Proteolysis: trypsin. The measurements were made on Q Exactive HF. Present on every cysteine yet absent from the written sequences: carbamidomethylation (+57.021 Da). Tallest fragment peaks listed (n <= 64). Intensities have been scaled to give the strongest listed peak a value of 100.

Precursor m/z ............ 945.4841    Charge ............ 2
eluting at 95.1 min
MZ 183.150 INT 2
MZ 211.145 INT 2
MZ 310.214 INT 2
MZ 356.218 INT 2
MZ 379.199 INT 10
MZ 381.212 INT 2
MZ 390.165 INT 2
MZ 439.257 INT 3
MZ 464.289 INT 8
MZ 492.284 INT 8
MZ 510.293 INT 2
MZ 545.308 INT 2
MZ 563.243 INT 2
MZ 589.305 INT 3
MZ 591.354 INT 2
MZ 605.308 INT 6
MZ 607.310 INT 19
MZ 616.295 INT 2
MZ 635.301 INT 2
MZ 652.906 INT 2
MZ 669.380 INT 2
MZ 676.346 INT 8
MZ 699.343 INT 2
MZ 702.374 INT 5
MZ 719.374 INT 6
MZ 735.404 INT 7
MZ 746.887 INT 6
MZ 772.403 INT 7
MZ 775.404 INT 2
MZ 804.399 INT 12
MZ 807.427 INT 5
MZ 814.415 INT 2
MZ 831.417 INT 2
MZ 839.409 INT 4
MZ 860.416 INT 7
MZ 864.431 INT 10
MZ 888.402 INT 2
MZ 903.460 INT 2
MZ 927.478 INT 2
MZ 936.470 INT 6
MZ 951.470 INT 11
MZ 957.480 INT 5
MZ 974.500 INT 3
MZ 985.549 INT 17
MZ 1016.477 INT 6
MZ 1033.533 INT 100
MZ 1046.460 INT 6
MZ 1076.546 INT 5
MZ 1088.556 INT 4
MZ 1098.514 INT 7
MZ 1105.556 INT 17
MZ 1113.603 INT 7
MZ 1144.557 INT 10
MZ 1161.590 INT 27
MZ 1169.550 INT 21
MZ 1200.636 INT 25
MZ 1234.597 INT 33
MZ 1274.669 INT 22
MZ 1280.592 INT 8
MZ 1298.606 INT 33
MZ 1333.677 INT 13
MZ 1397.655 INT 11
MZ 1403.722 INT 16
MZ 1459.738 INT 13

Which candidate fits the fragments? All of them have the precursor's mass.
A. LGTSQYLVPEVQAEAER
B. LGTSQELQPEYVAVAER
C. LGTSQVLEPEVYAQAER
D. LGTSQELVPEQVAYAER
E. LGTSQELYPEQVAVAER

Answer: B
Matched fragment ions of the b and y series: 4 for A, 10 for B, 3 for C, 6 for D and 7 for E.

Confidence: confident, 99%
Ion assignments: [(390.165, "internal PEY"), (545.308, "y5"), (616.295, "b6"), (702.374, "y12²⁺"), (807.427, "y7"), (839.409, "b8-H2O"), (860.416, "y15²⁺"), (936.470, "y8"), (1033.533, "y9"), (1144.557, "y10-NH3"), (1161.590, "y10"), (1274.669, "y11"), (1403.722, "y12")]